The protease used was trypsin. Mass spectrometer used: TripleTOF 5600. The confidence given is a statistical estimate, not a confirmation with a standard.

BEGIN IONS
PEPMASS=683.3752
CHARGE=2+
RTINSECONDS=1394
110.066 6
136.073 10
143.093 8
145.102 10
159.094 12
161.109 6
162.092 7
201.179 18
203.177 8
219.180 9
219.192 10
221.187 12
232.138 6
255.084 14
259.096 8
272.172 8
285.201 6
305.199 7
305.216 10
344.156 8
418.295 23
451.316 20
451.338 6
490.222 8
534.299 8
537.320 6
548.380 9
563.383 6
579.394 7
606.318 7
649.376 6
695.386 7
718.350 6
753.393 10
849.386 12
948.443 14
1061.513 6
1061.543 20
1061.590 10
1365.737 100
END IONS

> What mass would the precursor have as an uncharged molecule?
Multiplying (m/z − 1.00728) by 2 gives a neutral mass of 1364.736 Da.

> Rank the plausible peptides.
#1 [+304.2054]-LVMVEEEGR: 99%

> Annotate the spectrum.
- prec, 1365.737
- b(1), 418.295
- y(8), 948.443
- y(7), 849.386
- y(4), 490.222
- y(3)-NH3, 344.156
- y(2), 232.138
- y(6), 718.350

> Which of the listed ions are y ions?
y2, y4, y6, y7 and y8.

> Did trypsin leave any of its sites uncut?
The peptide contains none.